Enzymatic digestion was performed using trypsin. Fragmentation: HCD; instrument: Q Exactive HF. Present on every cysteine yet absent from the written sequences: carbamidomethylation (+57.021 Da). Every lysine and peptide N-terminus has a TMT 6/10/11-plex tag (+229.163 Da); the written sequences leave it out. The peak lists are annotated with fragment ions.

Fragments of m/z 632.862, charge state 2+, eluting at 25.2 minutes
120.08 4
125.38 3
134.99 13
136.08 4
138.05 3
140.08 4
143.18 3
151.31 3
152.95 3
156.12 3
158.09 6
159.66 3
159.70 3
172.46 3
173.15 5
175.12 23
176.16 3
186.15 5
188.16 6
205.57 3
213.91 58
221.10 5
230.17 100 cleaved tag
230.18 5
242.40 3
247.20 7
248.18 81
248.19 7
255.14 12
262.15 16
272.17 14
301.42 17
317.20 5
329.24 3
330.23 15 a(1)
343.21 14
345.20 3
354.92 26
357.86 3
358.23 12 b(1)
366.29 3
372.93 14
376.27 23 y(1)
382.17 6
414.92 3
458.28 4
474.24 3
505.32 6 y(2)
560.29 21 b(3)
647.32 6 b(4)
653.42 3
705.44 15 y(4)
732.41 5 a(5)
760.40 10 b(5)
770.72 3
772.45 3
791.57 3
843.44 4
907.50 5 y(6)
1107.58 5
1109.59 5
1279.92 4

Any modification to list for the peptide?
None.

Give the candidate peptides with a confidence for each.
1. QSDSLEK (confidence 90%)

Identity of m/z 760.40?
m/z 760.40 is labelled b(5), which refers to the first 5 residues (QSDSL), charge 1+.

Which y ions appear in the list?
y1, y2, y4 and y6.